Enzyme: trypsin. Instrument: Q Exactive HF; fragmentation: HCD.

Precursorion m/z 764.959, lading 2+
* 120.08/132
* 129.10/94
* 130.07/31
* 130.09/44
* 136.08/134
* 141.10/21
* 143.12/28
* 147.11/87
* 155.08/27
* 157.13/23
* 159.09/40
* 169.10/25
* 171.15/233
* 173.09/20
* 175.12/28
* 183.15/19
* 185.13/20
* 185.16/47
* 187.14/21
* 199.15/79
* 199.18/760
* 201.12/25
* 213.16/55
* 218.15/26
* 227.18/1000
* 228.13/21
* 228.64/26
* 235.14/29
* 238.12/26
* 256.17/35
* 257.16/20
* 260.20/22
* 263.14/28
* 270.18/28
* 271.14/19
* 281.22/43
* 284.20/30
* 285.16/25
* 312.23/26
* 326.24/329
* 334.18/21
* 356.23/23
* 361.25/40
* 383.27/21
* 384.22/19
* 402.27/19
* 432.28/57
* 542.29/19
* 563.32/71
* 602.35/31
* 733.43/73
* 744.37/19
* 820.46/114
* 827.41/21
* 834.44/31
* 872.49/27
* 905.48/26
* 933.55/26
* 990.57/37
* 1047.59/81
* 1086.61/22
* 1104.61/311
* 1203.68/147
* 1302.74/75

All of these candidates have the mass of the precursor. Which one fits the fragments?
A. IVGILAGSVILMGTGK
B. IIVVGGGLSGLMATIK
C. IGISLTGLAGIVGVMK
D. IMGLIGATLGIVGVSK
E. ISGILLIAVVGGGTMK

It's B: IIVVGGGLSGLMATIK.

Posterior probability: 99%
Fragment matches:
147.11 → y1
260.20 → y2
361.25 → y3
432.28 → y4
563.32 → y5
733.43 → y7
820.46 → y8
933.55 → y9
990.57 → y10
1047.59 → y11
1104.61 → y12
1203.68 → y13
1302.74 → y14
227.18 → b2
326.24 → b3
129.10 → y1-H2O
130.09 → y1-NH3
199.18 → a2
155.08 → int. AT-H2O
171.15 → int. VV-CO
173.09 → int. AT
185.16 → int. IV-CO
199.15 → int. VV
201.12 → int. LS
213.16 → int. IV
228.13 → int. GGL
256.17 → int. VVG
271.14 → int. VGGG
285.16 → int. GGGL
312.23 → int. IVV